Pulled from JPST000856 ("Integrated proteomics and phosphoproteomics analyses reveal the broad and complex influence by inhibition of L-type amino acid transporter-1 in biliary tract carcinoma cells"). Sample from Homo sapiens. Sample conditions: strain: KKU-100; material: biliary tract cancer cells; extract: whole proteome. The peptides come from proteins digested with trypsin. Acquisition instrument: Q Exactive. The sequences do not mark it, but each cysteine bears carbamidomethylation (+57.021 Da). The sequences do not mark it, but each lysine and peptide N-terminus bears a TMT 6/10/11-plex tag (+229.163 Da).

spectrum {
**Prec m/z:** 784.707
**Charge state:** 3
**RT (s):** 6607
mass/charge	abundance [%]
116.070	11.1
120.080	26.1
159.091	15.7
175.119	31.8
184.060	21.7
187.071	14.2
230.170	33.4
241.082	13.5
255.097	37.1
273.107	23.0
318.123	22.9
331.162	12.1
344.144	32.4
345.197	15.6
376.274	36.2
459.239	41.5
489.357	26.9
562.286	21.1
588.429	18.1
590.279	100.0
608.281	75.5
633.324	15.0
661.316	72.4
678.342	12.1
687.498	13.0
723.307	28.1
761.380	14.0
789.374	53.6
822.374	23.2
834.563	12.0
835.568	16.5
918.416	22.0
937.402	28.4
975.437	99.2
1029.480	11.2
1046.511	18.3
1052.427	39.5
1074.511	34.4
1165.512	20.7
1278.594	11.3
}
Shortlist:
* DNMAQEGVILDDVDSSVCR (near certain, 99%)
Mods: only the fixed ones
Elemental formula: C92[13C]4H159N26[15N]O37S2
Monoisotopic mass: 2351.0936 Da
Bonds covered: 15 of 18
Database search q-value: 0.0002
Organism: Homo sapiens
Neutral mass: 2351.099 Da
Peaks accounted for: b3 at 590.279, b7 at 975.437, y5 at 608.281, b4 at 661.316, b5 at 789.374, b2 at 459.239, y9 at 1052.427, b8 at 1074.511, tag ion at 230.170, int. LDD at 344.144, y1 at 175.119, y8 at 937.402, y6 at 723.307, y7 at 822.374, y2-NH3 at 318.123, b6 at 918.416, a3 at 562.286, y10 at 1165.512, a8 at 1046.511, b1 at 345.197, a4 at 633.324, int. EG at 187.071, a5 at 761.380, y11 at 1278.594